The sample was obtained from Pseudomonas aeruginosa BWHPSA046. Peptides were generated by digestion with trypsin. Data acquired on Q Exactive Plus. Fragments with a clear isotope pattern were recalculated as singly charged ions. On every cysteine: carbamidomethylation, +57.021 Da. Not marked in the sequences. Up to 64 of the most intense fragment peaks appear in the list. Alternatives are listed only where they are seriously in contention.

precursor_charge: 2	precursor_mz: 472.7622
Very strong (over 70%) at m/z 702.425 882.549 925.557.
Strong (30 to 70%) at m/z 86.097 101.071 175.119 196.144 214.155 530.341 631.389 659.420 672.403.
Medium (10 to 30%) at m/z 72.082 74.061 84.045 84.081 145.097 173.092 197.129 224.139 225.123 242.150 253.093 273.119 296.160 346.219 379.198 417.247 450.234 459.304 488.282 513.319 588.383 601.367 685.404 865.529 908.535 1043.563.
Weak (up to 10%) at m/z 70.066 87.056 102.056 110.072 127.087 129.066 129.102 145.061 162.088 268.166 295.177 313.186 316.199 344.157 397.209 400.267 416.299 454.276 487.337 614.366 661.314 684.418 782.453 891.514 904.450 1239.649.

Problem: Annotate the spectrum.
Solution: immonium E-H2O 84.045 | immonium L/I 86.097 | immonium Q 101.071 | immonium E 102.056 | b2 145.061 | y1 175.119 | b3 273.119 | b4 344.157 | y3 417.247 | y4 488.282 | y5 601.367 | y6 672.403 | y7-H2O 782.453

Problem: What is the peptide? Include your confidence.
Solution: {"SGQALAIER": 0.99}

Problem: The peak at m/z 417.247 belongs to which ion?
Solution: The peak at m/z 417.247 is the ion y3, which here means the last 3 residues (IER), charge 1+.

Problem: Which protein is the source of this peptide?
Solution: Spore protein YkvP/CgeB glycosyl transferase-like domain-containing protein (ALP65_01453, A0A3M5D9D4), residues 297 to 305; it is shared, with other genes numbering 3.

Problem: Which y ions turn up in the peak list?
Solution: y1, y3, y4, y5 and y6.